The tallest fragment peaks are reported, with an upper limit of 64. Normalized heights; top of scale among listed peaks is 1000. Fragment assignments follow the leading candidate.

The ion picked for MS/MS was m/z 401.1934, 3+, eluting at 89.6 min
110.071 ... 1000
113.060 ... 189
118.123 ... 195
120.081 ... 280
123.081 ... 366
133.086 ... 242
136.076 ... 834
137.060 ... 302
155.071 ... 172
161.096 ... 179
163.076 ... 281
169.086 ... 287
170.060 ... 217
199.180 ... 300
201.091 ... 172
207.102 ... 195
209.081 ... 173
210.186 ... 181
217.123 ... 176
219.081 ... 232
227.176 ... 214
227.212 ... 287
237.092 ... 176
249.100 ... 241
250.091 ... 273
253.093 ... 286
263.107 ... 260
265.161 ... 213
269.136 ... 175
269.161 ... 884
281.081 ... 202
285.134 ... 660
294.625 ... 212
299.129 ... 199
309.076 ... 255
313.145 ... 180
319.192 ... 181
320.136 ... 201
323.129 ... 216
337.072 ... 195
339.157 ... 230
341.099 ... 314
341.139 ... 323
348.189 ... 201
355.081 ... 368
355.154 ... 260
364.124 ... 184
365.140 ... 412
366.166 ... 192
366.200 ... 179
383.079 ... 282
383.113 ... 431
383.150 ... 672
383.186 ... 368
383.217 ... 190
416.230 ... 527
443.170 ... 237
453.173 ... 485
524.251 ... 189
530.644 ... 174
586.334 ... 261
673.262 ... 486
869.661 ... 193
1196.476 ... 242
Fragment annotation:
269.161	y2
416.230	y3
265.161	y4^2+
586.334	y5
201.091	b2
453.173	b4
673.262	b6
320.136	b3-18
110.071	imm. H
120.081	imm. F
136.076	imm. Y
Sequence: AEHDYGLFHL (99%)
Modifications: none
Precursor error: +1.7 ppm
Matched intensity: 28%
Bond coverage: 6 of 9
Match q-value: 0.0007
Organism: Homo sapiens
Measured neutral mass: 1200.558 Da

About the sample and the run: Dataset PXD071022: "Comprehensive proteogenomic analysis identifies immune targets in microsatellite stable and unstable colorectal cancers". Sample origin: Homo sapiens. Sample details: material: primary tumor tissue (colon); clinical group: colorectal adenocarcinoma; extract: HLA class I peptides (W6/32 immunoprecipitation). The peptides were measured without protease digestion. MS used: Orbitrap Ascend.